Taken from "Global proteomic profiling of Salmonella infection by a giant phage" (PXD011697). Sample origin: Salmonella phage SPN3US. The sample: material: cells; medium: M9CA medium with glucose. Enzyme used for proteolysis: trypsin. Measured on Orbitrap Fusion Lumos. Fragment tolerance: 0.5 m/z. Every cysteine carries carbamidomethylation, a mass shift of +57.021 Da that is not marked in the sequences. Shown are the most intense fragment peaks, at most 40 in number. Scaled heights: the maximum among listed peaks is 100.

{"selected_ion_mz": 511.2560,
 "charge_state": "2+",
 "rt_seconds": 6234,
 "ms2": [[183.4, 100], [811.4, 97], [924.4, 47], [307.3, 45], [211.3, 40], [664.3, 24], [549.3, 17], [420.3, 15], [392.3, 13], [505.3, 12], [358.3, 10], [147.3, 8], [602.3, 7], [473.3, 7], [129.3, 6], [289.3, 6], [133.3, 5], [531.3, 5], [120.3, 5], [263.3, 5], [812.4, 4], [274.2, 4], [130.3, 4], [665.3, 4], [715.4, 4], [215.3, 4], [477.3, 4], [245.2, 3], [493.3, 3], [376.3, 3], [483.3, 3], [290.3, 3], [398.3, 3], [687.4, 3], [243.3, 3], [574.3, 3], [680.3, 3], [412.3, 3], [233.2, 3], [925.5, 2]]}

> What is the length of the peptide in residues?
8 residues long.

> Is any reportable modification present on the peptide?
Modifications to report: none.

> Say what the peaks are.
183.4,a2
211.3,b2
307.3,y2
358.3,b3
420.3,y3
473.3,b4
531.3,y4-H2O
549.3,y4
574.3,a5
602.3,b5
664.3,y5
665.3,y5 13C
687.4,a6
715.4,b6
811.4,y6
812.4,y6 13C
924.4,y7
925.5,y7 13C

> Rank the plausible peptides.
PLFDELCK
Conf.: 99%

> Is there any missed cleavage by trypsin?
No.